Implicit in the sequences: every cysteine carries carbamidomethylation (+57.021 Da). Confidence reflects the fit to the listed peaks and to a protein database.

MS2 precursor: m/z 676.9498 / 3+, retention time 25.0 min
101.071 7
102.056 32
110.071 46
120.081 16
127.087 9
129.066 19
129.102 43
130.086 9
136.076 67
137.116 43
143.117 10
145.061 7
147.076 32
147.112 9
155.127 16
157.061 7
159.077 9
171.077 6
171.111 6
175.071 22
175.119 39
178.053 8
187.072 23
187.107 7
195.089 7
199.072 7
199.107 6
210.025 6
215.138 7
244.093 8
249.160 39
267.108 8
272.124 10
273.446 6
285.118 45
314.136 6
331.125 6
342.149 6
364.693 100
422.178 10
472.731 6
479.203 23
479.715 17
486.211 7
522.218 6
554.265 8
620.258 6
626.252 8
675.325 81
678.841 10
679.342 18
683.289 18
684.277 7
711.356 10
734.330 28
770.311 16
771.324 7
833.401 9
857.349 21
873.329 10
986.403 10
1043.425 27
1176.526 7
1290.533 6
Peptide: SSSSGQ(deam)HGSGLGESSGFGHHE (confidence 98%)
Elemental formula: C81H117N27O35
Theoretical neutral mass: 2027.8205 Da
Protein match: Hornerin (HRNR, Q86YZ3)
Neutral mass: 2027.828 Da
Fragment assignments: 285.118 [y2], 422.178 [y3], 479.203 [y4], 626.252 [y5], 683.289 [y6], 342.149 [y6(2+)], 770.311 [y7], 857.349 [y8], 175.071 [b2], 873.329 [b10], 986.403 [b11], 1043.425 [b12], 522.218 [b12(2+)], 267.108 [y2-H2O], 157.061 [b2-H2O], 244.093 [b3-H2O], 331.125 [b4-H2O], 147.076 [a2], 102.056 [E immonium], 110.071 [H immonium], 120.081 [F immonium]

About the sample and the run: Sample: Homo sapiens. Experimental condition: material: breast tumour tissue (FFPE) spiked with super-SILAC mix. The fragments were produced by HCD.